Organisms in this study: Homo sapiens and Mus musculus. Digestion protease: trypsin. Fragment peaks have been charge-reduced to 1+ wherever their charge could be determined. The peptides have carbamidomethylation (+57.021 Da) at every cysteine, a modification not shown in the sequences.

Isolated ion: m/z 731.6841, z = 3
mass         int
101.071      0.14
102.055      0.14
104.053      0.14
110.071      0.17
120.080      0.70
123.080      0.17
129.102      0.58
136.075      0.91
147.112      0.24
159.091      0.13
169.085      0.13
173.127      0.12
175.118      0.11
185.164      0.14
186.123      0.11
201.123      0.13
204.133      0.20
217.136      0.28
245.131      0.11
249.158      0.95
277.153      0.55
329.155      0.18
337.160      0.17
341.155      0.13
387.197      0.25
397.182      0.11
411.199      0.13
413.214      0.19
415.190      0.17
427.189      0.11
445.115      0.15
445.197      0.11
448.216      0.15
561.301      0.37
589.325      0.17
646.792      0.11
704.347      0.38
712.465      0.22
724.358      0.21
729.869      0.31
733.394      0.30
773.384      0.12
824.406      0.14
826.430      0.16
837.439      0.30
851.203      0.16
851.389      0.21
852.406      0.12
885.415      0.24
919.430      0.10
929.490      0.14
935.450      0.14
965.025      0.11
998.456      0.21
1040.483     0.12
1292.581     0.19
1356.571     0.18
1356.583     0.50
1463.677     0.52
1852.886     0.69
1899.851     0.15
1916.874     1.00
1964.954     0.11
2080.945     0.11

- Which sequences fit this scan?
  IYFGKDIPNM(ox)FM(ox)DSAGGLGK 99%

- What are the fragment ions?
  1916.874: y18
249.158: a2
136.075: imm Y
120.080: imm F
1852.886: y18-CH4SO
129.102: y1-H2O
277.153: b2
1356.583: y13
704.347: y8
837.439: b7
147.112: y1
885.415: y17 2+
724.358: b6
998.456: y10
851.389: y9
204.133: y2
1292.581: y13-CH4SO
589.325: y7
1899.851: y18-NH3
448.216: FGKD internal
104.053: imm M
1040.483: y19 2+
186.123: y2-H2O

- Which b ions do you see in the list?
  b2, b6 and b7.

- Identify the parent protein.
  Erlin-2 (Erlin2, Q8BFZ9, Mus musculus), residues 295 to 314.

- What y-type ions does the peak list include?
  y1, y2, y7, y8, y9, y10, y13, y17, y18 and y19.